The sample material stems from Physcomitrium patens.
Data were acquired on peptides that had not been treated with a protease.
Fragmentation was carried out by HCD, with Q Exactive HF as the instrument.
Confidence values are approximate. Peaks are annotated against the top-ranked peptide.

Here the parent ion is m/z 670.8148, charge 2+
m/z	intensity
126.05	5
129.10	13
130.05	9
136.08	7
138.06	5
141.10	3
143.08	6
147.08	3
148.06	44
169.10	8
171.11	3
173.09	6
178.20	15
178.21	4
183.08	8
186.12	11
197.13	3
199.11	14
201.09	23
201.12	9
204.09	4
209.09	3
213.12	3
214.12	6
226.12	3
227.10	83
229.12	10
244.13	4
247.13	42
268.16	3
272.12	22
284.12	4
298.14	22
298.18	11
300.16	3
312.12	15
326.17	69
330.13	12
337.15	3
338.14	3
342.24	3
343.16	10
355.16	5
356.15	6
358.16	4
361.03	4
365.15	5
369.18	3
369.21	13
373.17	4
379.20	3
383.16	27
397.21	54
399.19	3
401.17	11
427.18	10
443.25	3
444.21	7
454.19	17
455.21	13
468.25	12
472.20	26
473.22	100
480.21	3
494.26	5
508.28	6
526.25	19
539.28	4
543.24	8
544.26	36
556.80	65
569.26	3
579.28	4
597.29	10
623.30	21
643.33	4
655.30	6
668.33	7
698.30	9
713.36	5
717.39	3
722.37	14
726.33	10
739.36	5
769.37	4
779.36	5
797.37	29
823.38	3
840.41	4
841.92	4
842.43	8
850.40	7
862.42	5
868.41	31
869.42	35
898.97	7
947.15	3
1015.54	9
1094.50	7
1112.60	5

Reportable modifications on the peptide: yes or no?
Nope.

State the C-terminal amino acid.
Glutamate, i.e. E.

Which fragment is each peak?
- 148.06: y1
- 247.13: y2
- 473.22: y4
- 544.26: y5
- 643.33: y6
- 869.42: y8
- 201.09: b2
- 330.13: b3
- 401.17: b4
- 472.20: b5
- 569.26: b6
- 698.30: b7
- 797.37: b8
- 868.41: b9
- 1094.50: b11
- 130.05: y1-H2O
- 229.12: y2-H2O
- 358.16: y3-H2O
- 455.21: y4-H2O
- 526.25: y5-H2O
- 183.08: b2-H2O
- 312.12: b3-H2O
- 383.16: b4-H2O
- 454.19: b5-H2O
- 779.36: b8-H2O
- 850.40: b9-H2O
- 173.09: a2
- 373.17: a4
- 444.21: a5
- 769.37: a8
- 840.41: a9
- 141.10: int. AP-CO
- 143.08: int. AA
- 169.10: int. AP
- 171.11: int. VA
- 199.11: int. PE-CO
- 209.09: int. PE-H2O
- 227.10: int. PE
- 268.16: int. VAP
- 272.12: int. AEA
- 298.14: int. APE
- 300.16: int. EVA
- 326.17: int. PEV
- 343.16: int. AEAA
- 369.18: int. EAAP
- 397.21: int. APEV
- 494.26: int. PEVAP
- 623.30: int. PEVAPE

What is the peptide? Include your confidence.
EAEAAPEVAPEVE - secure